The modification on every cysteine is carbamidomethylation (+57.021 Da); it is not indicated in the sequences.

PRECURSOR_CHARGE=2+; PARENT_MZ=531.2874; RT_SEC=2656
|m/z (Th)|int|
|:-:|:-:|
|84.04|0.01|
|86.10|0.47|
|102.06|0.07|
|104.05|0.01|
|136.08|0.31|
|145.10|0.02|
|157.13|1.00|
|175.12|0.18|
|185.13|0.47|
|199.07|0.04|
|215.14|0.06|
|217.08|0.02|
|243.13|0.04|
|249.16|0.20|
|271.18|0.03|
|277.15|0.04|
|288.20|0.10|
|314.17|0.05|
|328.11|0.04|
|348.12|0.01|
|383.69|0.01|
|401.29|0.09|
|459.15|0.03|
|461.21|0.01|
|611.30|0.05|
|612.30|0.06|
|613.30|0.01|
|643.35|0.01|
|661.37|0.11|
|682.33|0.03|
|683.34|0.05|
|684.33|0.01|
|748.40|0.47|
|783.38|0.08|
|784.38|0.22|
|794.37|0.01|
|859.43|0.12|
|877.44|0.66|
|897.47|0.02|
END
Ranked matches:
1) ALESEMLLR, 99%
Molecular formula: C45H80N12O15S | Calculated mass: 1060.5587 Da | Mass error: +1.5 ppm | Explained intensity: 77% | Bonds covered: 6 of 8 | Precursor neutral mass: 1060.560 Da | Residues whose order the peaks leave open: A1-L2, E5-M6
Annotation:
157.13,a2
877.44,y7
748.40,y6
185.13,b2
86.10,immonium L/I
175.12,y1
859.43,y7-H2O
661.37,y5
288.20,y2
401.29,y3
102.06,immonium E
215.14,internal LE-CO
314.17,b3
199.07,internal ES-H2O
243.13,internal LE
271.18,y2-NH3
217.08,internal ES
461.21,internal SEML
84.04,immonium E-H2O
643.35,y5-H2O
348.12,internal SEM
104.05,immonium M

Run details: The proteins underwent trypsin digestion. Instrument used: Q Exactive HF.